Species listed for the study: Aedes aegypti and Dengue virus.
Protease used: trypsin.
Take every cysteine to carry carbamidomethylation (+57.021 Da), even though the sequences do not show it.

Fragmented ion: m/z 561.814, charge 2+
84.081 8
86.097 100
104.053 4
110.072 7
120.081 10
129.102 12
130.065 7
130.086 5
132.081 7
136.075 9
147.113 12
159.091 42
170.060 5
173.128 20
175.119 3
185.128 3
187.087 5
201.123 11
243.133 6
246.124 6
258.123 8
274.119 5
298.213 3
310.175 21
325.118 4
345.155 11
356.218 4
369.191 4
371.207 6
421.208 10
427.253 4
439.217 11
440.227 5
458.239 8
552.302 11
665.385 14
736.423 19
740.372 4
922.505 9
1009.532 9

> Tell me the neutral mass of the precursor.
The value is 1121.613 Da, the product of (m/z − 1.00728) and 2.

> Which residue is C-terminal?
It is lysine (K).

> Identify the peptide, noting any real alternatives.
ISWALIEYK
ID confidence: very strong, 99%

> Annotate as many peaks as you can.
147.113 y1
310.175 y2
439.217 y3
552.302 y4
665.385 y5
736.423 y6
922.505 y7
1009.532 y8
201.123 b2
458.239 b4
129.102 y1-H2O
130.086 y1-NH3
421.208 y3-H2O
369.191 b3-H2O
440.227 b4-H2O
173.128 a2
185.128 int AL
243.133 int IE
246.124 int SW-CO
258.123 int WA
274.119 int SW
298.213 int ALI
345.155 int SWA
356.218 int LIE
371.207 int WAL
427.253 int ALIE
84.081 imm. K-NH3
86.097 imm. L/I
136.075 imm. Y
159.091 imm. W

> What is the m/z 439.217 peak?
m/z 439.217 = y3; the last 3 residues (EYK), charge 1+.

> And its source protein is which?
AAEL002694-PA (AAEL801162, A0A1S4F2H7, Aedes aegypti), residues 71 to 79; the same sequence is also encoded elsewhere (other genes: 1).

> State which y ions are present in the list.
y1, y2, y3, y4, y5, y6, y7 and y8.

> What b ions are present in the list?
b2 and b4.